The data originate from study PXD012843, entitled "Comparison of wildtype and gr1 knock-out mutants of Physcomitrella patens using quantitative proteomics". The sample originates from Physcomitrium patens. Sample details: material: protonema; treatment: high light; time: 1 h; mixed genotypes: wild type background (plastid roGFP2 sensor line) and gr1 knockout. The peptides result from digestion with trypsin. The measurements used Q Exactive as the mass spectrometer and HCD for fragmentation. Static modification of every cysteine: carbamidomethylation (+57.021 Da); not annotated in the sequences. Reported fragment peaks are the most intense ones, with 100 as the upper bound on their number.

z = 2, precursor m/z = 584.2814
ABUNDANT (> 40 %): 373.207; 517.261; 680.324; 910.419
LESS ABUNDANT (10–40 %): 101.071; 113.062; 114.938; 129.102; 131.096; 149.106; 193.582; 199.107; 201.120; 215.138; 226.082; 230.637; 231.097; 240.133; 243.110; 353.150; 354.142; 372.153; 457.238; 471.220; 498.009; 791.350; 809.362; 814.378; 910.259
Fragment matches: y1-H2O = 129.10, IT internal = 215.14, TE internal = 231.10, b3-H2O = 240.13, y3 = 373.21, y5 = 517.26, y6 = 680.32, y7-H2O = 791.35, y7 = 809.36, y8 = 910.42
Proposed sequence: GSITEYGSPEK, probability 0.99
Modifications: none
Elemental formula: C50H78N12O20
Precursor error: +2.3 ppm
Matched intensity: 52%
Bonds covered: 5 of 10
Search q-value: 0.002
Source protein: 23 kDa subunit of oxygen evolving system of photosystem II (LOC112278047, A9SBL7)
Protein positions: 151-161
Species: Physcomitrium patens
Order not shown by the fragments: G1-I3, G7-S8, P9-K11